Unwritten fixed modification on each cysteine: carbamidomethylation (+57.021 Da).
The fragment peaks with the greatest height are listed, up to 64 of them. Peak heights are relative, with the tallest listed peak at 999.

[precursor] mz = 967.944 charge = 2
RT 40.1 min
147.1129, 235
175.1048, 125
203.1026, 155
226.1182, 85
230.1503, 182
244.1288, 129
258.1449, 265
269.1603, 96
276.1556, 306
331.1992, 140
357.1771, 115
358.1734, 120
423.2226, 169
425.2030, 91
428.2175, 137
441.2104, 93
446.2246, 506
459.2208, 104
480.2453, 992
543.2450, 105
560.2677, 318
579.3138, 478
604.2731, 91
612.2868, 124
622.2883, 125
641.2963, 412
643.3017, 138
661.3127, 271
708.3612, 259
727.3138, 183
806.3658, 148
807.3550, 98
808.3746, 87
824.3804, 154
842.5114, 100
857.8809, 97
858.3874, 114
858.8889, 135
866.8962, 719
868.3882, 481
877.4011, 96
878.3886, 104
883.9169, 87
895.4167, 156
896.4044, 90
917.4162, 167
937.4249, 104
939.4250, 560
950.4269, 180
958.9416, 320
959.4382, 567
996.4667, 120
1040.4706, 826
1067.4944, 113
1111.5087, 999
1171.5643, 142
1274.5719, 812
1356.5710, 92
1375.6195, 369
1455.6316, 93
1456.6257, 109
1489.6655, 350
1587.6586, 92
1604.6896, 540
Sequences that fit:
- TTKDNTYATACEVGFEK - 99%
Modified residues: only the fixed ones | Chemical formula: C82H127N21O31S | Share of listed intensity explained: 85% | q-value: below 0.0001 | Source protein: Alkaline phosphatase (Esi_0016_0048, D7FLI4) | Location: 157-173 | Species: Ectocarpus siliculosus
Marked peaks: y1 (147.11), y2 (276.16), y3 (423.22), y4 (480.25), y5 (579.31), y6 (708.36), y7 (868.39), y8 (939.43), y9 (1040.47), y10 (1111.51), y11 (1274.57), y12 (1375.62), y13 (1489.67), y14 (1604.69), y15^2 (866.90), y16^2 (917.42), b2 (203.10), b3 (331.20), b4 (446.22), b5 (560.27), b6 (661.31), b7 (824.38), b8 (895.42), b9 (996.47), b10 (1067.49), b12 (1356.57), b13 (1455.63), y2-H2O (258.14), y14-NH3 (1587.66), y15-NH3^2 (858.39), b4-H2O (428.22), b5-NH3 (543.25), b6-H2O (643.30), b7-H2O (806.37), b7-NH3 (807.36), b8-H2O (877.40), b8-NH3 (878.39), precursor-H2O^2 (958.94), precursor-NH3^2 (959.44), internal-TK (230.15), internal-KD (244.13), internal-KDN (358.17), internal-TKDN (459.22), y15-NH3^2+i (858.89), b13+i (1456.63)

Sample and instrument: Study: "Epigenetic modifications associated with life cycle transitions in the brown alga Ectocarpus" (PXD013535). Taxonomy: Ectocarpus siliculosus. Sample conditions: strain: Ec32; material: histones from isolated nuclei; extract: acid-extracted histones, SDS-PAGE gel band, protease digest. Digestion: trypsin. Note that the data were acquired on Q Exactive HF-X with HCD fragmentation.